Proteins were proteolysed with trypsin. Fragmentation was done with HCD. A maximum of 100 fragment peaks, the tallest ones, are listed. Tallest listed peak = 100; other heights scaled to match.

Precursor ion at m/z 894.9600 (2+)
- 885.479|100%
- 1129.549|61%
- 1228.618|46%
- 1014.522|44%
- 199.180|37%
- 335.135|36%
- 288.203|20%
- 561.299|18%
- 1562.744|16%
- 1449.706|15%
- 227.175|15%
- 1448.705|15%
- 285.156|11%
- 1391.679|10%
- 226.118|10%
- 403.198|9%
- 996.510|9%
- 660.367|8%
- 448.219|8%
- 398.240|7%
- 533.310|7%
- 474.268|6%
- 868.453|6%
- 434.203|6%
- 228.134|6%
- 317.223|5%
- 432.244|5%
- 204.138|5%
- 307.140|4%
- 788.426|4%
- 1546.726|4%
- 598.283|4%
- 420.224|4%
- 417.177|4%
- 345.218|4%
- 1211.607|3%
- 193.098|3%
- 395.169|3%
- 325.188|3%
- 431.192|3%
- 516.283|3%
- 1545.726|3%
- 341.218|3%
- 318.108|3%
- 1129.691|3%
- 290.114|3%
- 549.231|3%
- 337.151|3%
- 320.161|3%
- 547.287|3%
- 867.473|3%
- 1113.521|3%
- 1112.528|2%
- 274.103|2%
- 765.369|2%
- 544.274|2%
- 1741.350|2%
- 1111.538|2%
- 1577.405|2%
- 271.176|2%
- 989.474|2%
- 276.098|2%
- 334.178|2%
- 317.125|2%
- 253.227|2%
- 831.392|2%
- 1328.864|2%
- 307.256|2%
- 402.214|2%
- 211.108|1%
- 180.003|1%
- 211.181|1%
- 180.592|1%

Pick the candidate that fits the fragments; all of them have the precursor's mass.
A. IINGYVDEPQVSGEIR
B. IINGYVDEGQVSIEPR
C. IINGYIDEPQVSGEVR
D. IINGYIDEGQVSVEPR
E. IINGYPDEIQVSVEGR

A, namely IINGYVDEPQVSGEIR. In terms of matched b and y ions, the counts are 15 for A, 12 for B, 9 for C, 8 for D and 9 for E.

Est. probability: 99%
Fragment assignments: 199.180 = a2, 226.118 = internal PQ, 227.175 = b2, 228.134 = internal IN, 271.176 = y2-NH3, 274.103 = internal SGE, 285.156 = internal ING, 288.203 = y2, 320.161 = internal GYV, 325.188 = internal PQV, 335.135 = internal NGY, 341.218 = b3, 398.240 = b4, 434.203 = internal NGYV, 448.219 = internal INGY, 474.268 = y4, 533.310 = a5, 544.274 = b5-NH3, 561.299 = b5, 598.283 = internal PQVSGE, 660.367 = b6, 788.426 = y7, 867.473 = y8-H2O, 868.453 = y8-NH3, 885.479 = y8, 996.510 = y9-H2O, 1014.522 = y9, 1111.538 = b10-H2O, 1112.528 = b10-NH3, 1129.549 = b10, 1228.618 = b11, 1391.679 = y12, 1448.705 = y13, 1449.706 = y13+i, 1545.726 = y14-NH3, 1546.726 = y14-NH3+i, 1562.744 = y14